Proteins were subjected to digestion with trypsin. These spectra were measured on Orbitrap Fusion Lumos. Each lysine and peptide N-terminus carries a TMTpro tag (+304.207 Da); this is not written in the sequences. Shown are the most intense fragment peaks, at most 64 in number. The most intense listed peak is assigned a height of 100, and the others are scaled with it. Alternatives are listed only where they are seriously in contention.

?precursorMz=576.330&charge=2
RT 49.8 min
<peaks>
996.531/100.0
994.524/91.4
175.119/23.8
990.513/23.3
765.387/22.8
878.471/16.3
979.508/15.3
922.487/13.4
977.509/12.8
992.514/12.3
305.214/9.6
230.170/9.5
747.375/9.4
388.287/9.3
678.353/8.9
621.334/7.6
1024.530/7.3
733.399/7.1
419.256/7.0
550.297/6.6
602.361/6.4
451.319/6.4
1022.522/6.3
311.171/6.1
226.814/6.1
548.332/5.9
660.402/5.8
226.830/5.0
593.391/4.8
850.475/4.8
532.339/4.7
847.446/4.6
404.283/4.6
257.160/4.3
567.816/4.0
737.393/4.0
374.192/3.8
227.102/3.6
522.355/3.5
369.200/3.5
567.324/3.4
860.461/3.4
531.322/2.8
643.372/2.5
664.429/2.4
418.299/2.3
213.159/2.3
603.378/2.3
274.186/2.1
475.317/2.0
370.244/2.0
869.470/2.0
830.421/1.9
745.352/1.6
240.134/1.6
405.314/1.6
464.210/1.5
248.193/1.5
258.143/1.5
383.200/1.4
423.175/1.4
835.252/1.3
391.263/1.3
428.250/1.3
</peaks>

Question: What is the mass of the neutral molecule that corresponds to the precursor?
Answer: From (m/z − 1.00728) × 2 we get 1150.645 Da.

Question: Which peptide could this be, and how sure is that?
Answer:
1. NMAGSLVR - high

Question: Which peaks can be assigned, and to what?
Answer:
  175.119 y1
  274.186 y2
  531.322 y5
  602.361 y6
  733.399 y7
  419.256 b1
  550.297 b2
  621.334 b3
  678.353 b4
  765.387 b5
  878.471 b6
  257.160 y2-NH3
  370.244 y3-NH3
  747.375 b5-H2O
  860.461 b6-H2O
  391.263 a1
  737.393 a5
  850.475 a6
  567.324 p-H2O(2+)
  567.816 p-NH3(2+)
  240.134 internal-GSL-H2O
  258.143 internal-GSL
  305.214 cleaved tag

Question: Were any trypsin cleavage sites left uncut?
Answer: No missed cleavages.

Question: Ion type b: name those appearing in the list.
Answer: b1, b2, b3, b4, b5 and b6.

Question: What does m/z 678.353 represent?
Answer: Peak at m/z 678.353, assigned b4: the first 4 residues (NMAG), charge 1+.